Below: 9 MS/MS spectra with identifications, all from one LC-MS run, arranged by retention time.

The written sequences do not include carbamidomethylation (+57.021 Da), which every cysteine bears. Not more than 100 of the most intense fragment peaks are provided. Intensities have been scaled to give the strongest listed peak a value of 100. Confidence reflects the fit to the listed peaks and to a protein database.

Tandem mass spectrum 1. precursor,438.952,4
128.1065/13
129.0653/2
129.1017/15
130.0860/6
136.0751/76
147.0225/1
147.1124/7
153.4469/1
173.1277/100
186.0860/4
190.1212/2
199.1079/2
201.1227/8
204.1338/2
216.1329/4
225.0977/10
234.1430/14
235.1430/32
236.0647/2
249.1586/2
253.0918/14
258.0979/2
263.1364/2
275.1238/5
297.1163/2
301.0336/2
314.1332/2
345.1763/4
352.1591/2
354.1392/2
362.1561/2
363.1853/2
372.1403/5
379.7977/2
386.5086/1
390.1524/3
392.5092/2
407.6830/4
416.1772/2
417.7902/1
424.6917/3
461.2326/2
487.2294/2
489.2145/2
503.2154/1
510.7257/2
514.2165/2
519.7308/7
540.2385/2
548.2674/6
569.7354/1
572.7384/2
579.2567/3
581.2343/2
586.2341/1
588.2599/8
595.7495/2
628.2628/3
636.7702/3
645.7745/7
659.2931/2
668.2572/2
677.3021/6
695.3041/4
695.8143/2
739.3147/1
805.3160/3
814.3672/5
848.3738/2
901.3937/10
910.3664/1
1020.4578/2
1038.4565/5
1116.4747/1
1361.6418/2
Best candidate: SIYVDHHSHEGQESK (very high, 99%)
Modifications: none
Protein: Chlorite dismutase (cld2, A0A0K2GDB5)
Neutral mass: 1751.779 Da
Residues the ladder does not order: S1-I2, G11-Q12
Identified fragments:
y(1)-18 129.10
y(1)-17 130.09
Y immonium 136.08
y(1) 147.11
a(2) 173.13
internal GQ 186.09
b(2) 201.12
y(2)-18 216.13
internal HS 225.10
y(2) 234.14
internal YV-28 235.14
internal DH 253.09
internal YV 263.14
internal HH 275.12
y(3)-18 345.18
internal VDH 352.16
internal SHE 354.14
internal HHS 362.16
y(3) 363.19
internal DHH 390.15
y(10)(3+) 392.51
y(7)(2+) 407.68
internal VDHH 489.21
y(9)-18(2+) 510.73
y(9)(2+) 519.73
y(5) 548.27
y(10)-18(2+) 579.26
y(10)(2+) 588.26
y(11)-18(2+) 636.77
y(11)(2+) 645.77
y(6)-18 659.29
y(6) 677.30
y(12)(2+) 695.30
b(12)(2+) 695.81
y(7) 814.37
y(8) 901.39
y(9)-18 1020.46
y(9) 1038.46

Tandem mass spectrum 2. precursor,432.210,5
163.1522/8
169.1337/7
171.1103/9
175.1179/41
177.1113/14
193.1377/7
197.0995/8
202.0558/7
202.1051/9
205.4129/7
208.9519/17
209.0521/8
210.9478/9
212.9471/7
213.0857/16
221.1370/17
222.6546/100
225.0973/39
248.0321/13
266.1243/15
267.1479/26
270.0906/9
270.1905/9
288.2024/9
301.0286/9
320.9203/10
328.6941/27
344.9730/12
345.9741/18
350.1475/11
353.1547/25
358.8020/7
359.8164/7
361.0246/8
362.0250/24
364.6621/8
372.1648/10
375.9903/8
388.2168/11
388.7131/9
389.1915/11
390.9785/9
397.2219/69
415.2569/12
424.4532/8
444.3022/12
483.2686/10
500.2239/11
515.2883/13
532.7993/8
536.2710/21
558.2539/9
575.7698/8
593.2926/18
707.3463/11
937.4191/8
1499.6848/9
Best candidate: FFSHQPDLNYDHPDLRR (high, 90%)
Modifications: none
Protein: maltose alpha-D-glucosyltransferase (treS, A0A0K2GH45)
Neutral mass: 2156.014 Da
Residues the ladder does not order: F1-P6, D7-L8, Y10-D11, P13-D14, L15-R16
Identified fragments:
y(1) 175.12
y(3)(2+) 222.65
a(2) 267.15
y(5)(2+) 328.69
internal SHQ 353.15
internal FSH 372.16
y(6)-18(2+) 388.22
y(6)-17(2+) 388.71
y(6)(2+) 397.22
y(3) 444.30
internal FSHQ 500.22
y(8)(2+) 536.27
y(9)(2+) 593.29
y(11)(2+) 707.35

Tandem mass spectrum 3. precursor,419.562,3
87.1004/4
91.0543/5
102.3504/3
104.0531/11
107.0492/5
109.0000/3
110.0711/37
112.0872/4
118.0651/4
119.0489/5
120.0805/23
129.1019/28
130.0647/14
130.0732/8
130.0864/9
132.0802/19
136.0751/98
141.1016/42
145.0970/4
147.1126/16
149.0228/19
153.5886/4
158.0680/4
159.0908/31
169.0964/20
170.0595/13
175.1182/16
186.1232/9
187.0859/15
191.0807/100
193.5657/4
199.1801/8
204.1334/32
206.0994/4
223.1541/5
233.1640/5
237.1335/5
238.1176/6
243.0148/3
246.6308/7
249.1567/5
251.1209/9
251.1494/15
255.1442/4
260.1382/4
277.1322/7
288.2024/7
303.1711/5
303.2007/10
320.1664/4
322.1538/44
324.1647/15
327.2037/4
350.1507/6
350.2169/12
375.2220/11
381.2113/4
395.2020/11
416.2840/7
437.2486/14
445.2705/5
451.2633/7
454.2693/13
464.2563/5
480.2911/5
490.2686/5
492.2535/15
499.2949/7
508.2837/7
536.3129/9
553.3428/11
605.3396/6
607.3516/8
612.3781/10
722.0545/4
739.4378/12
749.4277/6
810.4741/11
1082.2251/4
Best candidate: YWPASVHLVGK (very high, 99%)
Modifications: none
Protein: Methionine--tRNA ligase (metG, A0A0K2GGT8)
Neutral mass: 1255.664 Da
Residues the ladder does not order: Y1-W2, S5-V6
Identified fragments:
H immonium 110.07
y(1)-18 129.10
y(1)-17 130.09
Y immonium 136.08
y(1) 147.11
W immonium 159.09
y(2)-18 186.12
y(2) 204.13
y(3) 303.20
a(2) 322.15
internal SVH 324.16
b(2) 350.15
internal VHL 350.22
internal ASVH 395.20
y(4) 416.28
internal SVHL 437.25
y(9)(2+) 454.27
internal PASVH 492.25
y(5)-17 536.31
y(5) 553.34
internal PASVHL 605.34
y(7) 739.44
y(8) 810.47

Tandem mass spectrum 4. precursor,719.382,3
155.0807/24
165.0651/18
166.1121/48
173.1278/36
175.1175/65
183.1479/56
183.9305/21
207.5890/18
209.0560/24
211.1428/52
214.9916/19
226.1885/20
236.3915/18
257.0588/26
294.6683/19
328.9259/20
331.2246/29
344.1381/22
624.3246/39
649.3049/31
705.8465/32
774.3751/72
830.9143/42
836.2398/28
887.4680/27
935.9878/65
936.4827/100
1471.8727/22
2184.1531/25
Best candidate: ATLPLLHLLQHCSEPDRR (high, 90%)
Modifications: only the fixed ones
Protein: Octaprenyl-diphosphate synthase (ispB, A0A0K2GGN4)
Neutral mass: 2155.124 Da
Residues the ladder does not order: A1-L3, L9-D16
Identified fragments:
b(2)-18 155.08
y(2)(2+) 166.11
y(1) 175.12
internal LP-28 183.15
internal LP 211.14
y(2) 331.22
y(15)(3+) 624.32
y(10)(2+) 649.30
y(11)(2+) 705.85
y(12)(2+) 774.38
y(13)(2+) 830.91
y(14)(2+) 887.47
y(15)(2+) 935.99
y(15)(2+) iso1 936.48

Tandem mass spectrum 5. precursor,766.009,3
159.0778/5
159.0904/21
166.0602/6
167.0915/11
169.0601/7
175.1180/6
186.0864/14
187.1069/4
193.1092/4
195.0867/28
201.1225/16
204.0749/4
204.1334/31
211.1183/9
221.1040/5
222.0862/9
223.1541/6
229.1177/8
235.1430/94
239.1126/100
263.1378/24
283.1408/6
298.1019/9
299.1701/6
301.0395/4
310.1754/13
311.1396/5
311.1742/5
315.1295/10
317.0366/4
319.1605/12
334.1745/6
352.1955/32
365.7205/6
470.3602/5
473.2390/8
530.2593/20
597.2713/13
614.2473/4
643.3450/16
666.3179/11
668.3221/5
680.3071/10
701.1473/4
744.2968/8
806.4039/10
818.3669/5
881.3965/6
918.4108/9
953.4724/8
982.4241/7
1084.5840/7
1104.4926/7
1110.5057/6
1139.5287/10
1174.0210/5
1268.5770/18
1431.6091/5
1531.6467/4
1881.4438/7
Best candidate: THIGQEVDFTWTHM(+15.99)FMDGK (high, 95%)
Modifications: oxidation on M14
Protein: Alginate export domain-containing protein (NITMOv2_4425, A0A0K2GIM6)
Neutral mass: 2295.005 Da
Residues the ladder does not order: T1-H2, G4-E6, D8-W11, T12-H13, F15-M16, G18-K19
Identified fragments:
W immonium 159.09
y(2)-17 187.11
y(2) 204.13
a(2) 211.12
b(2)-18 221.10
b(2) 239.11
internal IGQ 299.17
internal GQE 315.13
y(3) 319.16
b(3) 352.20
y(5) 597.27
b(6) 666.32
y(6)-64 680.31
y(6) 744.30
y(8)-64 918.41
y(8) 982.42
y(9)-64 1104.49
b(10)-18 1110.51
y(12) 1531.65

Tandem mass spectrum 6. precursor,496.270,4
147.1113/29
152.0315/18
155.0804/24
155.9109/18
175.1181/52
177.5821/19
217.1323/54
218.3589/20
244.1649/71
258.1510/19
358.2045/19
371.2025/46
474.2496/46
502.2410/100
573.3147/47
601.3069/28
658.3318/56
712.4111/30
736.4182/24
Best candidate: RDVMVGPFTGPLAHLFPK (high, 90%)
Modifications: none
Protein: Uncharacterized protein (NITMOv2_1108, A0A0K2G9K5)
Neutral mass: 1981.051 Da
Residues the ladder does not order: R1-V3, P7-L12, A13-F16
Identified fragments:
y(1) 147.11
internal GP 155.08
y(2) 244.16
b(3) 371.20
a(4) 474.25
b(4) 502.24
a(5) 573.31
b(5) 601.31
b(6) 658.33
y(6) 712.41

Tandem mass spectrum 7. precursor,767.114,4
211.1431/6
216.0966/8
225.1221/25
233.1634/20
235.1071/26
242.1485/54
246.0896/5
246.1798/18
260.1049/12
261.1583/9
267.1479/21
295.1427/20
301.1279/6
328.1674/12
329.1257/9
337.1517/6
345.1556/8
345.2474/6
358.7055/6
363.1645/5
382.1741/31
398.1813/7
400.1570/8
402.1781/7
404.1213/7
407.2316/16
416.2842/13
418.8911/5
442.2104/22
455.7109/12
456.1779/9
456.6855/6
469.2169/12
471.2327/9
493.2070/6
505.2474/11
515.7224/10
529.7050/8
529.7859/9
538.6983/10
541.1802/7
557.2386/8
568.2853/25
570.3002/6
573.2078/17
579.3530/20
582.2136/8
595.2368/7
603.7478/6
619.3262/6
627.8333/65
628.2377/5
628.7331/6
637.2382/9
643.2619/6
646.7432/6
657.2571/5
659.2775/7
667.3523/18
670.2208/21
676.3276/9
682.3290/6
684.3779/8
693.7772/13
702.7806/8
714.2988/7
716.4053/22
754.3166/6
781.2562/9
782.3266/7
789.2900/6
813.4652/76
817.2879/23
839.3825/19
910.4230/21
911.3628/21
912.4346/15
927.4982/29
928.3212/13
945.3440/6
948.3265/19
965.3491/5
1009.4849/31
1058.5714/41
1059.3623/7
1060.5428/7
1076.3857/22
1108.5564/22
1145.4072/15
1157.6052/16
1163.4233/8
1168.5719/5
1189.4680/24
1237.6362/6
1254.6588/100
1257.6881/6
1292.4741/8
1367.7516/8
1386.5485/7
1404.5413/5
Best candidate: LQCDQHEFMQSFFLPVMNPHYAVVK (very high, 99%)
Modifications: only the fixed ones
Protein: Rhamnogalacturonan lyase domain-containing protein (NITMOv2_3655, A0A0K2GHF5)
Neutral mass: 3064.427 Da
Residues the ladder does not order: L1-Q2, D4-H6, F8-M9, Q10-S11, V16-M17, H20-Y21, V24-K25
Identified fragments:
internal LP 211.14
internal QS 216.10
b(2)-17 225.12
internal FL-28 233.16
internal SF 235.11
b(2) 242.15
internal MN 246.09
y(2) 246.18
internal MQ 260.10
internal FL 261.16
internal FF-28 267.15
internal FF 295.14
internal HY 301.13
internal PVM 328.17
internal VMN 345.16
y(3) 345.25
y(6)(2+) 358.71
internal QSF 363.16
internal SFF 382.17
internal PHY 398.18
b(3) 402.18
internal QCD 404.12
y(7)(2+) 407.23
y(4) 416.28
y(11)(3+) 418.89
internal PVMN 442.21
internal PHYA 469.22
internal HYAV 471.23
internal CDQH 541.18
internal PHYAV 568.29
b(9)(2+) 595.24
y(11)-17(2+) 619.33
y(11)(2+) 627.83
b(5)-17 628.24
internal PHYAVV 667.35
y(12)(2+) 684.38
b(11)-18(2+) 693.78
b(11)(2+) 702.78
y(6) 716.41
b(6) 782.33
b(7) 911.36
y(8) 927.50
y(10) 1157.61
b(9) 1189.47
y(11)-17 1237.64
y(11) 1254.66
y(12) 1367.75
b(11)-18 1386.55

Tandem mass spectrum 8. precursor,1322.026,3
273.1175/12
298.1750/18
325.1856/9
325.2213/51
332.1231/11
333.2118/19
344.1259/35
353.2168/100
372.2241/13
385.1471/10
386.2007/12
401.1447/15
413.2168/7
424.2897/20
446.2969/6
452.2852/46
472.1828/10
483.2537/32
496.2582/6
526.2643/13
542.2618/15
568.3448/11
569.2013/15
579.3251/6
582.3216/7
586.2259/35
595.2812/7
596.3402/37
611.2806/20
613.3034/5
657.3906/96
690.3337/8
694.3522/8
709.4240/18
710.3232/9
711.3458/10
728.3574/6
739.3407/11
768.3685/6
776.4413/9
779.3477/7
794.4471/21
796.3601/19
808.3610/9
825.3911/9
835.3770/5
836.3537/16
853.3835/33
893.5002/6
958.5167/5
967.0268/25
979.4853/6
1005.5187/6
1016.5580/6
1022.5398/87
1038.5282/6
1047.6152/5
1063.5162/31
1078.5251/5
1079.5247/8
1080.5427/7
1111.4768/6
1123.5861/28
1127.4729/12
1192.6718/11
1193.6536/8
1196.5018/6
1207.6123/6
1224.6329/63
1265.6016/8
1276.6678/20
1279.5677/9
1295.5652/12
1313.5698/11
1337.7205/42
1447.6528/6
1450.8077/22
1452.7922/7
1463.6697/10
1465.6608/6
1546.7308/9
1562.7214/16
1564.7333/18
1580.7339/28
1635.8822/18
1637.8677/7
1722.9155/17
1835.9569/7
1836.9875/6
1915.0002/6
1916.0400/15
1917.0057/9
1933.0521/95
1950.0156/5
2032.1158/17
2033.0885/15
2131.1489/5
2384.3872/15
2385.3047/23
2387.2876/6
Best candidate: GPIPMDGANPIW(+15.99)ESVPGVVVPLSGQLITTPMHPNISVK (high, 85%); or GPIPMDGANPIWESVP(+15.99)GVVVPLSGQLITTPMHPNISVK (very low, 10%); or GPIPMDGANP(+15.99)IWESVPGVVVPLSGQLITTPMHPNISVK (very low, 5%)
Modifications: oxidation on W12
Protein: Putative Nitrite oxidoreductase, membrane subunit (NITMOv2_3624, A0A0K2GGE5)
Neutral mass: 3963.056 Da
Residues the ladder does not order: G1-M5, G7-A8, P10-I11, E13-V15, P16-V19, P21-L22, G24-Q25, P30-M31, P33-N34, S36-K38
Identified fragments for the leading candidate:
internal SGQ 273.12
internal PLS 298.18
internal NPI 325.19
internal W(+15.99)E 332.12
y(3) 333.21
internal PMD 344.13
internal VPGV 353.22
internal LSGQ 386.20
internal PMDG 401.14
internal PIW(+15.99) 413.22
y(4) 446.30
internal PGVVV 452.29
internal PMDGA 472.18
internal PLSGQ 483.25
b(5) 496.26
internal PIW(+15.99)E 542.26
internal PMDGAN 586.23
internal PLSGQL 596.34
b(6) 611.28
y(6) 657.39
internal PMHPNI 690.33
a(8) 711.35
internal PIW(+15.99)ESV 728.36
b(8) 739.34
y(7)-18 776.44
y(7) 794.45
a(9) 825.39
b(9)-18 835.38
b(9)-17 836.35
b(9) 853.38
y(18)-17(2+) 958.52
y(18)(2+) 967.03
y(9)-17 1005.52
y(19)(2+) 1016.56
y(9) 1022.54
b(11) 1063.52
y(10) 1123.59
y(23)(2+) 1192.67
y(11)-17 1207.61
y(11) 1224.63
b(12) 1265.60
y(12) 1337.72
y(13) 1450.81
b(14)-18 1463.67
b(15)-18 1562.72
b(15) 1580.73
y(15) 1635.88
y(16) 1722.92
y(18)-17 1916.04
y(18) 1933.05
y(19) 2032.12

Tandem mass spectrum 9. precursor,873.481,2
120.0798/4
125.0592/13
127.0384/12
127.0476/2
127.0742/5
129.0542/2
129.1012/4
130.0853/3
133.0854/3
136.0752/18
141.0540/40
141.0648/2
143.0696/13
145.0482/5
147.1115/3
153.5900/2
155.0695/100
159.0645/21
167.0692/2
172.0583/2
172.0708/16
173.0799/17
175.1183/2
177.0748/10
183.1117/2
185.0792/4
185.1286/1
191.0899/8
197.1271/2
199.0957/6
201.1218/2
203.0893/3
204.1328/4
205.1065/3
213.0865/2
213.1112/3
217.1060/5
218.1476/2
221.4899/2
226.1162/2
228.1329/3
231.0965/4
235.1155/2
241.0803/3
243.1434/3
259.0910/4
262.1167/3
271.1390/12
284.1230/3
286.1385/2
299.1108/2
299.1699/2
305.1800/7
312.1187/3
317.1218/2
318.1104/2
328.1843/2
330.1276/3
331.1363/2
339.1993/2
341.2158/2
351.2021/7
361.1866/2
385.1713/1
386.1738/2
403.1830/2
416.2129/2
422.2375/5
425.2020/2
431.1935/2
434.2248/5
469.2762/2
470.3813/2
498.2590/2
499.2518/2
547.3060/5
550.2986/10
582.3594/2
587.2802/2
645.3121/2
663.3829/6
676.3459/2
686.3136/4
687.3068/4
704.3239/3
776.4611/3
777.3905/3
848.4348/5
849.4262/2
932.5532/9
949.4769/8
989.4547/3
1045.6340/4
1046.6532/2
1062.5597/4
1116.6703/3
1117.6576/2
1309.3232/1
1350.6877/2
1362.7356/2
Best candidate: GNVLDMAIGVIIGAAFGK (very high, 99%)
Modifications: none
Protein: Large-conductance mechanosensitive channel (mscL, A0A0K2G702)
Neutral mass: 1744.947 Da
Residues the ladder does not order: G1-N2, G9-V10, G13-A14
Identified fragments:
F immonium 120.08
y(1)-18 129.10
y(1)-17 130.09
y(1) 147.11
b(2) 172.07
y(2) 204.13
a(3) 243.14
b(3) 271.14
y(3) 351.20
y(4) 422.24
b(5) 499.25
y(6) 550.30
y(7) 663.38
y(8) 776.46
y(10) 932.55
y(11) 1045.63
y(12) 1116.67
y(14) 1362.74

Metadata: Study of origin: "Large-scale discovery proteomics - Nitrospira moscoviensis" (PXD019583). Derived from Nitrospira moscoviensis. Soluble proteins: bead/sonication lysis, TCA precipitation, urea, DTT/IAM, trypsin, high pH RP fractionation (8 fractions). Membranes: French press, ultracentrifugation, DDM solubilisation, LysC/trypsin/chymotrypsin digests, Oasis HLB. Nano-LC DDA on Q Exactive Plus, duplicate injections. Experimental condition: run type: fraction series; strain: M-1; genome: NZ_CP011801.1; material: cells; medium: NOB mineral salts medium with nitrite; setting: membrane bioreactor, steady state; extract: soluble protein fraction, high pH reversed-phase fractionated; fraction: high pH fraction 8. Digestion was done with trypsin.